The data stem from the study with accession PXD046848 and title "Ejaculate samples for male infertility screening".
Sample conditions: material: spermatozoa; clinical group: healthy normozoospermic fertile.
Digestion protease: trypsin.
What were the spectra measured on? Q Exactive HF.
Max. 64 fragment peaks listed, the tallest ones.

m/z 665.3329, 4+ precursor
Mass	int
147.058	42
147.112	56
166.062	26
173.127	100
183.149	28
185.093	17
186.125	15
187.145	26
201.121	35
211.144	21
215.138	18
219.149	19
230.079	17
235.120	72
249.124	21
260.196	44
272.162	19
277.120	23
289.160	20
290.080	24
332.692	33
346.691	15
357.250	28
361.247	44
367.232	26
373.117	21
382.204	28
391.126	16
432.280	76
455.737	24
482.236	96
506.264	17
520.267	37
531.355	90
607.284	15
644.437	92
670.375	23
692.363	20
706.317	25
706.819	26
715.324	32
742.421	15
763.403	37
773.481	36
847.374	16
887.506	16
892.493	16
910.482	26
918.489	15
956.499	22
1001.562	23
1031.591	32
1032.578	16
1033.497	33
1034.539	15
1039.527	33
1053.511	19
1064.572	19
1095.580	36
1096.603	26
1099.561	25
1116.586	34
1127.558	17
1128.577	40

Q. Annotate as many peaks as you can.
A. 147.11: y1 +K, 260.20: y2 +I, 361.25: y3 +T, 432.28: y4 +A, 531.36: y5 +V, 644.44: y6 +I, 773.48: y7 +E, 887.51: y8 +N, 1001.56: y9 +N, 1116.59: y10 +D, 482.24: b4, 692.36: b6 +PL, 346.69: b6²⁺, 763.40: b7 +A, 382.20: b7²⁺, 910.48: b8 +F, 455.74: b8²⁺, 1039.53: b9 +E, 520.27: b9²⁺, 607.28: b10²⁺ +C[+71.0371], 715.32: b12²⁺ +DT, 1099.56: y10-NH3, 706.32: b12-H2O²⁺, 706.82: b12-NH3²⁺, 183.15: int. PL-CO, 187.15: int. TL-CO, 211.14: int. PL, 215.14: int. TL, 230.08: int. DN, 235.12: int. HP, 249.12: int. FE-CO, 272.16: int. VAT, 277.12: int. FE, 290.08: int. C[+71.0371]D, 373.12: int. C[+71.0371]DT-H2O, 391.13: int. C[+71.0371]DT

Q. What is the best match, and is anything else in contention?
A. KESHPLAFEC[+71.0371]DTLDNNEIVATIK (confidence 90%)